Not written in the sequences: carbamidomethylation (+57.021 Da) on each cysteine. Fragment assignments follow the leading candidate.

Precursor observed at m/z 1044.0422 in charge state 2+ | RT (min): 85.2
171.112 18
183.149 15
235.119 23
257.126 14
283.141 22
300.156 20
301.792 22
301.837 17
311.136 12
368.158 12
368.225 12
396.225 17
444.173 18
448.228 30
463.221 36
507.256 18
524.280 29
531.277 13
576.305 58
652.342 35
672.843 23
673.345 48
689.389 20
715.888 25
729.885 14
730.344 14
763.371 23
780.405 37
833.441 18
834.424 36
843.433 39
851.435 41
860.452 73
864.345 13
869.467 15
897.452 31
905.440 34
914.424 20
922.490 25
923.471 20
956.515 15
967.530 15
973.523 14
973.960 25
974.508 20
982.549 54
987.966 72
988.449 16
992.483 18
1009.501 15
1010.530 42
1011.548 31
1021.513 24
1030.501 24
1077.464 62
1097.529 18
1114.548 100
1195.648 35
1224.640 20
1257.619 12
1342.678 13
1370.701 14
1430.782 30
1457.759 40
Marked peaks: {"1114.55": "y11", "171.11": "b2", "300.16": "b3", "463.22": "b4", "576.31": "b5", "689.39": "b6", "860.45": "b8", "1097.53": "y11-NH3", "843.43": "b8-NH3", "956.52": "b9-NH3", "283.14": "int(PAN)", "396.23": "int(IPAN)", "524.28": "int(PANLQ)", "652.34": "int(PANLQQ)"}
Top hit: AVEYLLNGIPANLQQQAASS
Estimated probability: 0.85
Other candidates: other, probability 0.15
Modifications: none | Chemical formula: C91H147N25O31 | Calculated monoisotopic mass: 2086.0695 Da | Precursor error: +0.2 ppm | Backbone bonds with an ion: 7 of 19 | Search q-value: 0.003 | Specificity: one end was not made by the enzyme | Residues whose order the peaks leave open: A1-V2, N7-G8, P10-S20

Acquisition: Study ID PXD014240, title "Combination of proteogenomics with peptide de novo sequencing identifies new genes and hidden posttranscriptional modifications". Species: Sordaria macrospora. Recorded for this sample: strain: R19027 (wild type); genotype: wild type; genome: PRJNA391581; material: mycelium; time: 7 days; medium: BMM liquid medium; method: trypsin digestion, pH 8. Digested with trypsin.